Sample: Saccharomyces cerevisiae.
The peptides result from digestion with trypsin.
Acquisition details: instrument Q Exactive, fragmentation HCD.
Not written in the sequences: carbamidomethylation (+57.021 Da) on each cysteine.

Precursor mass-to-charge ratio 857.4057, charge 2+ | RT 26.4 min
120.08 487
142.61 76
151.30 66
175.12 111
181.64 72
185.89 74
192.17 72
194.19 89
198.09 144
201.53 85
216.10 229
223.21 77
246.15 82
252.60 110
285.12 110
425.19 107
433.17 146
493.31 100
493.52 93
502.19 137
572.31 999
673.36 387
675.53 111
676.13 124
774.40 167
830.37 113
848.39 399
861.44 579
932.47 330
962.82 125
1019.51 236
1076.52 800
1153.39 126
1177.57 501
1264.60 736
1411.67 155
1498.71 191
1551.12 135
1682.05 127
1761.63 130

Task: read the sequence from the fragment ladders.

Precursor (2+) at m/z 857.4057: neutral mass 1712.797 Da.

With water plus a proton (19.018) as the starting point, the y ladder from the C-terminus reads:
y1 175.12: +156.10 = R
y2 246.15: +71.03 = A
y ion 572.31: +326.16 = a gap, not read here
y ion 673.36: +101.05 = T
y ion 774.40: +101.04 = T
y ion 861.44: +87.04 = S
y ion 932.47: +71.03 = A
y ion 1019.51: +87.04 = S
y ion 1076.52: +57.01 = G
y ion 1177.57: +101.05 = T
y ion 1264.60: +87.03 = S
y ion 1411.67: +147.07 = F
y ion 1498.71: +87.04 = S
Between the last y ion and the whole peptide (MH+): 215.09 = a gap (could be N + T, or Q + S, in either order)

Putting the steps together: <gap 215.09>SFSTGSASTT<gap 326.16>AR. This is not a full sequence.

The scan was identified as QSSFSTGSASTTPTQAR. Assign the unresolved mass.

215.09 = QS (calculated 215.091)
326.16 = PTQ (calculated 326.159)
The whole peptide comes to 1712.797 Da, against 1712.797 measured.

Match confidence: 99%
Assigned peaks:
* 572.31 = y5
* 1076.52 = y11
* 1264.60 = y13
* 861.44 = y8
* 1177.57 = y12
* 120.08 = imm(F)
* 848.39 = precursor-H2O²⁺
* 673.36 = y6
* 932.47 = y9
* 1019.51 = y10
* 216.10 = b2
* 1498.71 = y15
* 774.40 = y7
* 1411.67 = y14
* 433.17 = b4-NH3
* 198.09 = b2-H2O
* 175.12 = y1
* 285.12 = b3-H2O
* 246.15 = y2